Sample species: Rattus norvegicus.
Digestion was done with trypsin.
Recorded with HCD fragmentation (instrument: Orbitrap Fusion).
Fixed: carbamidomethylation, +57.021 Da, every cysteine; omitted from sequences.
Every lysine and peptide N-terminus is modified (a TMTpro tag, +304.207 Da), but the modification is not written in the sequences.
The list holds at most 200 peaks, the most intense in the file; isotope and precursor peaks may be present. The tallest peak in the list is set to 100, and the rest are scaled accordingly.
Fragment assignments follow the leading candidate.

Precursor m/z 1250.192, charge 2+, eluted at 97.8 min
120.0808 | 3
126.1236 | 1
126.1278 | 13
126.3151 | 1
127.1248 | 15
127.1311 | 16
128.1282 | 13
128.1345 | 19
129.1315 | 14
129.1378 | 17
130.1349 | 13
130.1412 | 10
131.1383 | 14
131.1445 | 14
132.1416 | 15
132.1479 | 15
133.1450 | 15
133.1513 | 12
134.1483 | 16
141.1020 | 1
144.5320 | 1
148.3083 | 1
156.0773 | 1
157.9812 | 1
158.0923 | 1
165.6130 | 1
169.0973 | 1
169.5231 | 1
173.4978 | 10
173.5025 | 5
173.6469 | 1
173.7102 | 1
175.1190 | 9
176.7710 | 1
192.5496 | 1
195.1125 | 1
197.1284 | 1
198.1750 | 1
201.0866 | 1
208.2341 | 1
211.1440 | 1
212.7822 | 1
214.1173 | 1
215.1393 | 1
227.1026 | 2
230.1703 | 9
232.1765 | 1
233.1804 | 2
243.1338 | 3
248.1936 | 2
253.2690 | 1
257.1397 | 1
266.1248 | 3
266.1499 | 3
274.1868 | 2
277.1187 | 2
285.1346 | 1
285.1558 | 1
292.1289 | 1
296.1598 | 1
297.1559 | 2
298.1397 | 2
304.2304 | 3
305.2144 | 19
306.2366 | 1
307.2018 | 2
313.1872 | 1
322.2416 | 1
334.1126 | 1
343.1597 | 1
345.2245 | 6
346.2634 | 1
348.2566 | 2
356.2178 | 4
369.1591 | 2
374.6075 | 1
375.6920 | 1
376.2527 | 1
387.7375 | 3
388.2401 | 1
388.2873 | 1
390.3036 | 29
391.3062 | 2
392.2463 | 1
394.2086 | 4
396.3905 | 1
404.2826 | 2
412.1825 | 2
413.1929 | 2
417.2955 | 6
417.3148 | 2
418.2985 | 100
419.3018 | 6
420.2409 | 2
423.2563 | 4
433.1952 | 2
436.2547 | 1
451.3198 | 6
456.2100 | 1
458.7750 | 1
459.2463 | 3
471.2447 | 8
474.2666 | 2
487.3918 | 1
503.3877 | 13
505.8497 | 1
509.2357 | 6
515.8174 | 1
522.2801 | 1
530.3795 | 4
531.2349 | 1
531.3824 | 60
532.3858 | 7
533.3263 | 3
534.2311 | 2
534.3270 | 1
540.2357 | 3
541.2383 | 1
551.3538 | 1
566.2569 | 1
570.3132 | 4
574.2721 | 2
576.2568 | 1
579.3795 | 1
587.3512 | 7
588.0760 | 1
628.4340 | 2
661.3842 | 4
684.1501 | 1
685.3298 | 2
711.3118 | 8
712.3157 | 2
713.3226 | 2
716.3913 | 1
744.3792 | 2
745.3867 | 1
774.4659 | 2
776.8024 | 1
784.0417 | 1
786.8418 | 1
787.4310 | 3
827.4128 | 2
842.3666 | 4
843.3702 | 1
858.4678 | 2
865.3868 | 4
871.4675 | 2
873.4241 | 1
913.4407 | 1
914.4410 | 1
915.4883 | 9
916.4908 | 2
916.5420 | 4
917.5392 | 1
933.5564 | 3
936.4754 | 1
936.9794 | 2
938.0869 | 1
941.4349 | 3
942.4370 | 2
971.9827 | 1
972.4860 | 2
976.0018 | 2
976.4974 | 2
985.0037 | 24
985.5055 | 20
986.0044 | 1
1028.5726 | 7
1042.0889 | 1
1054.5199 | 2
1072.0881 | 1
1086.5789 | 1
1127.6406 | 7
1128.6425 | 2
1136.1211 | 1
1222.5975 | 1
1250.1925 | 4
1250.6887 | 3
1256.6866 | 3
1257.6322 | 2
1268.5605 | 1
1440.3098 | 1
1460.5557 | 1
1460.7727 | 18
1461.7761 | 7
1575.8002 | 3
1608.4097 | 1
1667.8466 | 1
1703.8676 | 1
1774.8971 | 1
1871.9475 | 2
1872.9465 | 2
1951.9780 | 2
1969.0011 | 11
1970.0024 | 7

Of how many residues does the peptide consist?
21 residues in total.

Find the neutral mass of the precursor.
The neutral mass is 2498.369 Da, from (m/z − 1.00728) × 2.

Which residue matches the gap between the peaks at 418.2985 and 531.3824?
Observed difference: 113.0839. Matching residue: leucine or isoleucine (L/I). Residue mass: 113.0841.

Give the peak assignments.
175.1190 y1
274.1868 y2
345.2245 y3
474.2666 y4
587.3512 y5
716.3913 y6
787.4310 y7
858.4678 y8
915.4883 y9
1028.5726 y10
1127.6406 y11
1256.6866 y12
1460.7727 y14
1575.8002 y15
1703.8676 y16
1774.8971 y17
1871.9475 y18
936.4754 y18^2+
1969.0011 y19
985.0037 y19^2+
418.2985 b1
531.3824 b2
628.4340 b3
158.0923 y1-17
1951.9780 y19-17
976.0018 y19-18^2+
390.3036 a1
503.3877 a2
1250.1925 precursor^2+
141.1020 internal PA-28
169.0973 internal PA
195.1125 internal PP
201.0866 internal AE
211.1440 internal LP
215.1393 internal EL-28
243.1338 internal EL
266.1499 internal PPA
277.1187 internal FE
297.1559 internal PAQ
313.1872 internal LGAA
394.2086 internal PPAQ
412.1825 internal PAQD
509.2357 internal PPAQD
566.2569 internal PPAQDG
120.0808 immonium F
305.2144 intact tag
126.1236 reporter
126.1278 reporter
127.1248 reporter
127.1311 reporter
128.1282 reporter
128.1345 reporter
129.1315 reporter
129.1378 reporter
130.1349 reporter
130.1412 reporter
131.1383 reporter
131.1445 reporter
132.1416 reporter
132.1479 reporter
133.1450 reporter
133.1513 reporter
134.1483 reporter
391.3062 a1 isotope
419.3018 b1 isotope
532.3858 b2 isotope
916.4908 y9 isotope
936.9794 y18^2+ isotope
976.4974 y19-18^2+ isotope
985.5055 y19^2+ isotope
986.0044 y19^2+ 2nd isotope
1128.6425 y11 isotope
1250.6887 precursor^2+ isotope
1461.7761 y14 isotope
1872.9465 y18 isotope
1970.0024 y19 isotope

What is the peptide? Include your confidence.
LLPPAQDGFEVLGAAELEAVR [0.99]

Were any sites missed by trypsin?
Zero missed sites.

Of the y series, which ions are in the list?
y1, y2, y3, y4, y5, y6, y7, y8, y9, y10, y11, y12, y14, y15, y16, y17, y18 and y19.

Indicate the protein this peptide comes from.
Immunity-related GTPase Q (Irgq, A0ABK0M2S5), residues 298 to 318; it is shared, with other genes numbering 1.

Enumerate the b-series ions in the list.
b1, b2 and b3.